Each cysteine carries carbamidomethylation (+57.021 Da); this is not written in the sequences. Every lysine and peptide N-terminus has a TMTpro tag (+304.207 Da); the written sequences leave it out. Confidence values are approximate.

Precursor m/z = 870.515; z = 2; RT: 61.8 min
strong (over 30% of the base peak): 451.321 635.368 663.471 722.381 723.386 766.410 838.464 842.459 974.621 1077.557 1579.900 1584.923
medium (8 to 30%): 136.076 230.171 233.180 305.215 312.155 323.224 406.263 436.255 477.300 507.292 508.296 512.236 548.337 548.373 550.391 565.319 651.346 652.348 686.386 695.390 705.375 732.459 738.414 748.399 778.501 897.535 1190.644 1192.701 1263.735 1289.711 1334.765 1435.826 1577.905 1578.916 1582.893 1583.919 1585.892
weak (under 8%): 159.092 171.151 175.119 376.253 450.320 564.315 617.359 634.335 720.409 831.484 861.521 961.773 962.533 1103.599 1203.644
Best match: TAASMPVDIVK
Conf.: 0.99
Chemical formula: C65[13C]14H136N14[15N]4O22S | Matched intensity: 38% | Bond coverage: 9 of 10 | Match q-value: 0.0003 | Protein: Mitochondrial 2-oxoglutarate/malate carrier protein (Slc25a11, Q9CR62) | Protein positions: 234-244 | Peptide ends: one end was not made by the enzyme | Stretches of unproven order: P6-V7
Peaks accounted for: y1 at 451.321; y6 at 974.621; b5 at 766.410; b4 at 635.368; y3 at 663.471; b8 at 1077.557; y2 at 550.391; tag ion at 305.215; b1 at 406.263; b10 at 1289.711; b2 at 477.300; b3 at 548.337; b5-H2O at 748.399; b9 at 1190.644; y10 at 1334.765; y4 at 778.501; a5 at 738.414; int PVD at 312.155; y8 at 1192.701; y9 at 1263.735; b4-H2O at 617.359; b7 at 962.533

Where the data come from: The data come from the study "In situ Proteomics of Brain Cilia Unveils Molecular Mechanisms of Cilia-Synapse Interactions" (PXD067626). The sample is from Mus musculus. Recorded for this sample: extract: streptavidin-enriched biotinylated proteins; fraction: fraction 7. The protease used was trypsin. The experiment used HCD for fragmentation.